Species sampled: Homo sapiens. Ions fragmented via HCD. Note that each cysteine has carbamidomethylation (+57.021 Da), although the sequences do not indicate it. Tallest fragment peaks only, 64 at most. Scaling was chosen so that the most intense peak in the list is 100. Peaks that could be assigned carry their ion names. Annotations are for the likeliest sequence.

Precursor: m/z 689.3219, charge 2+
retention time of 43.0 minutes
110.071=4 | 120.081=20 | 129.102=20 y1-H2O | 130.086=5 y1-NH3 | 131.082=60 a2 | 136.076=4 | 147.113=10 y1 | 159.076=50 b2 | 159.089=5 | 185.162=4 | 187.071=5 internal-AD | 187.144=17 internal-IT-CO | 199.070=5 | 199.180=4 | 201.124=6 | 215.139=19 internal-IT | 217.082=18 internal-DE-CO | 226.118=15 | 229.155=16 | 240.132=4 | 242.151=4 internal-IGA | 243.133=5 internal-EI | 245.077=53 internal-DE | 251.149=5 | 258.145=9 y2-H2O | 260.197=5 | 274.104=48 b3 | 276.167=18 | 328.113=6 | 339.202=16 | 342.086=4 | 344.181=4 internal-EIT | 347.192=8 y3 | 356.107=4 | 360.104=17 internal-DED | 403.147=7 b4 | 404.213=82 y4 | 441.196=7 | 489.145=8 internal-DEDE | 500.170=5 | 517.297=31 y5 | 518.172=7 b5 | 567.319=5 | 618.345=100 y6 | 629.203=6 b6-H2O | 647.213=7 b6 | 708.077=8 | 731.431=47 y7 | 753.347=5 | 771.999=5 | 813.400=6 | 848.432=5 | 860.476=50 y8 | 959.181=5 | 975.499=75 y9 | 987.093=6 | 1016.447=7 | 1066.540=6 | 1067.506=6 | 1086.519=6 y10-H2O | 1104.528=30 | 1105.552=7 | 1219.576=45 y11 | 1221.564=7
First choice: SADEDEITIGAEK (99%)
PTMs: none | Theoretical neutral mass: 1376.6307 Da | Precursor error: -1.1 ppm | Bonds covered: 10 of 12 | Precursor neutral mass: 1376.629 Da